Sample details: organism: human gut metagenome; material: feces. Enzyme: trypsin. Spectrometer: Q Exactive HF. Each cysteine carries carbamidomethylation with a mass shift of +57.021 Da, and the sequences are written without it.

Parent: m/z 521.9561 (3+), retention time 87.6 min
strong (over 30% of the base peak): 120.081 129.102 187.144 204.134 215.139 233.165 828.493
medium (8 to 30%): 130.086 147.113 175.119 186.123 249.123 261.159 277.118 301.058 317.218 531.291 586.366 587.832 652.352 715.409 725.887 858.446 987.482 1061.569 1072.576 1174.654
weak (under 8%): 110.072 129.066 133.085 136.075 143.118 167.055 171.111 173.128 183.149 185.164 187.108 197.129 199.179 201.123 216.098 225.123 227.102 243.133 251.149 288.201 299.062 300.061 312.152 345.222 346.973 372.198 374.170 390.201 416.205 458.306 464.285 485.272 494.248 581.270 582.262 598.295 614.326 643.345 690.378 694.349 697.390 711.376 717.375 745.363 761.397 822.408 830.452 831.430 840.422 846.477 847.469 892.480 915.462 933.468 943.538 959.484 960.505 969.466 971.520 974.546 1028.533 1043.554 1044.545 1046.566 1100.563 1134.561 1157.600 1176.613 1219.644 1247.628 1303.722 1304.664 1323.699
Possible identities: {"IFEISQRPEFLGK": "confident, 99%"}
Formula: C73H114N18O20
Precursor mass error: +0.5 ppm
Cleavages seen: 12 of 12
Order not fixed by the main ion series: none
Peak identities: imm(F) 120.08 | y1-18 129.10 | y1-17 130.09 | internal-LG-28 143.12 | y1 147.11 | internal-LG 171.11 | internal-IS-28 173.13 | y2-18 186.12 | y2-17 187.11 | internal-IS 201.12 | y2 204.13 | internal-EI-28 215.14 | internal-SQ 216.10 | internal-EI-18 225.12 | internal-PE 227.10 | a2 233.17 | internal-EI 243.13 | internal-FE-28 249.12 | b2 261.16 | internal-FE 277.12 | y3 317.22 | internal-SQR 372.20 | internal-PEF 374.17 | b3 390.20 | y4 464.29 | b4-18 485.27 | y9^2+ 531.29 | y10^2+ 587.83 | y11-18^2+ 643.35 | y11^2+ 652.35 | y6 690.38 | y12-17^2+ 717.38 | y12^2+ 725.89 | y7 846.48 | y7 M+1 847.47 | a8 943.54 | b8 971.52 | y8 974.55 | y9-18 1043.55 | y9-17 1044.55 | y9 1061.57 | a9 1072.58 | b9 1100.56 | y10 1174.65 | a10 1219.64 | b10 1247.63